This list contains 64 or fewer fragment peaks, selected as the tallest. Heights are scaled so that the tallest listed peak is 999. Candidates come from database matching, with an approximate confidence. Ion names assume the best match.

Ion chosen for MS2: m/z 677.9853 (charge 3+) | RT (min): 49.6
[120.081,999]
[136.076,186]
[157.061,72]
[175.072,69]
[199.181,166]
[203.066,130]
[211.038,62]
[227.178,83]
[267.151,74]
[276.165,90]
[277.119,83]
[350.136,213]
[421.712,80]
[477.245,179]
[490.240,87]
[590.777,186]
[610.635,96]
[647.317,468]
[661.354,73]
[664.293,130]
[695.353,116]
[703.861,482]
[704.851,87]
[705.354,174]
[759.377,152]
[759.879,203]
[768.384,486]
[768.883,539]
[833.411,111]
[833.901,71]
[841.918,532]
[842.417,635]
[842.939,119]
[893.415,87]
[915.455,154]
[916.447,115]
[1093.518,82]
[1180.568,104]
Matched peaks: imm F = 120.081, a2 = 175.072, internal LL-28 = 199.181, b2 = 203.066, internal LL = 227.178, internal FE = 277.119, b3 = 350.136, y7(2+) = 421.712, y4 = 477.245, y8(2+) = 490.240, y10(2+) = 590.777, y15(3+) = 610.635, y11(2+) = 647.317, y12-17(2+) = 695.353, y12(2+) = 703.861, y6 = 705.354, y13-18(2+) = 759.377, y13-17(2+) = 759.879, y13(2+) = 768.384, y13(2+) iso1 = 768.883, y14-17(2+) = 833.411, y14(2+) = 841.918, y7 = 842.417, y15(2+) = 915.455, y9 = 1093.518
Top hit: SDFFELLSNHHLDSQSR
Est. probability: 0.90
Modified residues: none; Molecular formula: C88H130N26O30; Explained intensity: 84%; Bond coverage: 11 of 16; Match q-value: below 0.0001; Observed mass: 2030.934 Da; Order not fixed by the main ion series: S1-D2, L12-D13, S14-R17

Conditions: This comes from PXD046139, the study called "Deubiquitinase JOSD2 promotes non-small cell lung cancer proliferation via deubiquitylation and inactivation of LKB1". The sample analysed here came from Homo sapiens. Sample conditions: material: cell lysate affinity pull-down. Digested with trypsin. Tandem mass spectra were obtained on Q Exactive Plus by means of HCD fragmentation.